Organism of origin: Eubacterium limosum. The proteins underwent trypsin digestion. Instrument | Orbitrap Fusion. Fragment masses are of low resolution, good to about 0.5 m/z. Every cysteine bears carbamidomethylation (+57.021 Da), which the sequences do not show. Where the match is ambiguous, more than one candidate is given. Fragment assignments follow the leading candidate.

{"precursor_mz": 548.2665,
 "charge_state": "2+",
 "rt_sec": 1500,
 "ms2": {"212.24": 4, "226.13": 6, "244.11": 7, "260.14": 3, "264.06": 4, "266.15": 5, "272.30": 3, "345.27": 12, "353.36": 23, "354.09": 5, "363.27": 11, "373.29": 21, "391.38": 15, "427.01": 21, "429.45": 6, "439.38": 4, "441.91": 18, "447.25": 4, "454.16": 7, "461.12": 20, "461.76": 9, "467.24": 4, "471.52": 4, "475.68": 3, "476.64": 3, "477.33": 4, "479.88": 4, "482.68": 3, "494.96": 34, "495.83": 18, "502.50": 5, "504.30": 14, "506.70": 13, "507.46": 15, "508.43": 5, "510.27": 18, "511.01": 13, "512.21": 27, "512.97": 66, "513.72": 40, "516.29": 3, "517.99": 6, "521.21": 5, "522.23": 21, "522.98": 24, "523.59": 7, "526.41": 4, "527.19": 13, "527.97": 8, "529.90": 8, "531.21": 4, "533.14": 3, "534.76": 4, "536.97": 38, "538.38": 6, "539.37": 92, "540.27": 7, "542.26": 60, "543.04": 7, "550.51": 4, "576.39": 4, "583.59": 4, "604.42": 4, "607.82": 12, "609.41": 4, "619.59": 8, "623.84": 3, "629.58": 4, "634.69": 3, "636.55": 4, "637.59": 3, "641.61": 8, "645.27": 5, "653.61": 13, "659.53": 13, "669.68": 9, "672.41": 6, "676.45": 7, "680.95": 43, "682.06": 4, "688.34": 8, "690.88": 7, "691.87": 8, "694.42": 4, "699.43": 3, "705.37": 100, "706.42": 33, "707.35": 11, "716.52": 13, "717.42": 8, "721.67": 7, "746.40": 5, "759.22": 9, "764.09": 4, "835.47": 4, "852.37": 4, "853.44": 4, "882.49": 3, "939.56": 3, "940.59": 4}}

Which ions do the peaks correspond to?
226.13 = b3-H2O; 244.11 = b3; 353.36 = y7^2; 363.27 = a4; 373.29 = b4-H2O or y4-NH3; 391.38 = b4; 427.01 = y8^2; 477.33 = y5; 539.37 = prec-H2O^2; 705.37 = y7; 835.47 = y8-NH3; 852.37 = y8; 939.56 = y9

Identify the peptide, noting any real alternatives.
VGSFPMSASGR
Assignment confidence: confident

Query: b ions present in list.
b3 and b4.

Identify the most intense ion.
m/z 705.37: y7, the last 7 residues (PMSASGR), charge 1+.

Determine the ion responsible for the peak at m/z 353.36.
mz=353.36; ion=y7^2; description=the last 7 residues (PMSASGR), charge 2+

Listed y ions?
y5, y7, y8 and y9.